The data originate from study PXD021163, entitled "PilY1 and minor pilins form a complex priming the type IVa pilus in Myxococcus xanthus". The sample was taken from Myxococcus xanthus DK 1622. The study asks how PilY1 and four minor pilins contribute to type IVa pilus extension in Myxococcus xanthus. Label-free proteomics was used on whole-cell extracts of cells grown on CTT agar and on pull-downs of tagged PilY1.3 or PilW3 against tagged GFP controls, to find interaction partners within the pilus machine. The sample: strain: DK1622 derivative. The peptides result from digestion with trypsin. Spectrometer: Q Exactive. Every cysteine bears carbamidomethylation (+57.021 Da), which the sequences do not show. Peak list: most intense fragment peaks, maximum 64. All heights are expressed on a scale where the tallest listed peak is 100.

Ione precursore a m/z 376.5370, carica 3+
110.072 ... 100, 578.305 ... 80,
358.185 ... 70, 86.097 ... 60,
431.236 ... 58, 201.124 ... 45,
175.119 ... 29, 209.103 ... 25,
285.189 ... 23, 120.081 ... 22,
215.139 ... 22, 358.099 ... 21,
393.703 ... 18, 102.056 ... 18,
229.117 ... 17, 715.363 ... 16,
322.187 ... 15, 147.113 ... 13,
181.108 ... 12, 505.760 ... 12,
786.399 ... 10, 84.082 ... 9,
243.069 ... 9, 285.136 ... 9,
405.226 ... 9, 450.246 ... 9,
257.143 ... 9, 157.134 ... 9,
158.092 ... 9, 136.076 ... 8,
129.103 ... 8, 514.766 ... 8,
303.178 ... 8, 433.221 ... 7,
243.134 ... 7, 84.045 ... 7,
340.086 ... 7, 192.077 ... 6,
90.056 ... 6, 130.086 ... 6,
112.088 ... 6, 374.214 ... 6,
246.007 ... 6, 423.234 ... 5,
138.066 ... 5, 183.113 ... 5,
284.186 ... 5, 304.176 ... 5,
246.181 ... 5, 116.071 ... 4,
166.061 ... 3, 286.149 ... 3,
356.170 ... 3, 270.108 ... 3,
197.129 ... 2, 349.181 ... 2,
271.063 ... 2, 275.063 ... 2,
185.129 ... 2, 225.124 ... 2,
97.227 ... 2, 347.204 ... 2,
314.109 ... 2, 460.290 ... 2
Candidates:
- VELAHFGAGAR (very strong, 99%)
PTMs: none
Chemical formula: C50H78N16O14
Share of listed intensity explained: 78%
Bond coverage: 9 of 10
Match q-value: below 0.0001
From protein: TonB dependent receptor (MXAN_6716, Q1CXP0)
Organism: Myxococcus xanthus
Precursor neutral mass: 1126.589 Da
Order taken from the database: G9-A10
Fragment ions:
110.072 ... 100 H immonium, 578.305 ... 80 y6,
358.185 ... 70 y7++, 86.097 ... 60 L/I immonium,
431.236 ... 58 y5, 201.124 ... 45 a2,
175.119 ... 29 y1, 209.103 ... 25 int AH,
285.189 ... 23 unassigned, 120.081 ... 22 F immonium,
215.139 ... 22 int EL-CO, 358.099 ... 21 unassigned,
393.703 ... 18 y8++, 102.056 ... 18 E immonium,
229.117 ... 17 b2, 715.363 ... 16 y7,
322.187 ... 15 int LAH, 147.113 ... 13 unassigned,
181.108 ... 12 int AH-CO, 505.760 ... 12 y10-H2O++,
786.399 ... 10 y8, 84.082 ... 9 unassigned,
243.069 ... 9 unassigned, 285.136 ... 9 int HF,
405.226 ... 9 unassigned, 450.246 ... 9 y9++,
257.143 ... 9 unassigned, 157.134 ... 9 int LA-CO,
158.092 ... 9 y1-NH3, 136.076 ... 8 unassigned,
129.103 ... 8 unassigned, 514.766 ... 8 y10++,
303.178 ... 8 y3, 433.221 ... 7 unassigned,
243.134 ... 7 int EL, 84.045 ... 7 E-H2O immonium,
340.086 ... 7 unassigned, 192.077 ... 6 unassigned,
90.056 ... 6 unassigned, 130.086 ... 6 unassigned,
112.088 ... 6 R-NH3 immonium, 374.214 ... 6 y4,
246.007 ... 6 unassigned, 423.234 ... 5 unassigned,
138.066 ... 5 unassigned, 183.113 ... 5 unassigned,
284.186 ... 5 unassigned, 304.176 ... 5 unassigned,
246.181 ... 5 unassigned, 116.071 ... 4 unassigned,
166.061 ... 3 unassigned, 286.149 ... 3 y3-NH3,
356.170 ... 3 int AHF, 270.108 ... 3 unassigned,
197.129 ... 2 unassigned, 349.181 ... 2 unassigned,
271.063 ... 2 unassigned, 275.063 ... 2 unassigned,
185.129 ... 2 int LA, 225.124 ... 2 int EL-H2O,
97.227 ... 2 unassigned, 347.204 ... 2 unassigned,
314.109 ... 2 unassigned, 460.290 ... 2 unassigned